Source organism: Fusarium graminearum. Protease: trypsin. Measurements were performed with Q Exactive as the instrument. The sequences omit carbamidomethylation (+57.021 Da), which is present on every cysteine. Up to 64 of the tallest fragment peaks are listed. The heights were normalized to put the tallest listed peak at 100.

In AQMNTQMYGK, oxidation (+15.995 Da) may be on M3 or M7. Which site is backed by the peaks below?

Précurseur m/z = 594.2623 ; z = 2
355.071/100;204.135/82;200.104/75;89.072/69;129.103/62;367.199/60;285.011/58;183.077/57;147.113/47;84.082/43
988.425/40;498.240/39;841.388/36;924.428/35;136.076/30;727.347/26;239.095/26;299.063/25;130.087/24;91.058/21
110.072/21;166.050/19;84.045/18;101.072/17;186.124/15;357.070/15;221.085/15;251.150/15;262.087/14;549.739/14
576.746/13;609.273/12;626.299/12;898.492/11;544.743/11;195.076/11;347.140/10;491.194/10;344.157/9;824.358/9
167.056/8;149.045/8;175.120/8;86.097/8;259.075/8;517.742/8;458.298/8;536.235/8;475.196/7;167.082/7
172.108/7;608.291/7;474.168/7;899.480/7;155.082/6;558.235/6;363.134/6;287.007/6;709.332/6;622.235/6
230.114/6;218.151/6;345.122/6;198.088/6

The ions y4 at 498.240, y6 at 727.347 and y7 at 841.388 fit M3 and not M7. The peptide is AQM(ox)NTQMYGK, with the modification on M3.

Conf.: 99%
Peak annotations:
  147.113 y1
  204.135 y2
  367.199 y3
  498.240 y4
  626.299 y5
  727.347 y6
  841.388 y7
  988.425 y8
  200.104 b2
  347.140 b3
  129.103 y1-H2O
  130.087 y1-NH3
  186.124 y2-H2O
  609.273 y5-NH3
  709.332 y6-H2O
  824.358 y7-NH3
  924.428 y8-CH4SO
  549.739 y9-H2O 2+
  183.077 b2-NH3
  172.108 a2
  230.114 int(TQ)
  262.087 int(M(ox)N)
  344.157 int(NTQ)
  345.122 int(M(ox)NT-H2O)
  363.134 int(M(ox)NT)
  475.196 int(NTQM)
  491.194 int(QM(ox)NT)
  84.045 immonium Q-NH3
  84.082 immonium K-NH3
  101.072 immonium Q
  136.076 immonium Y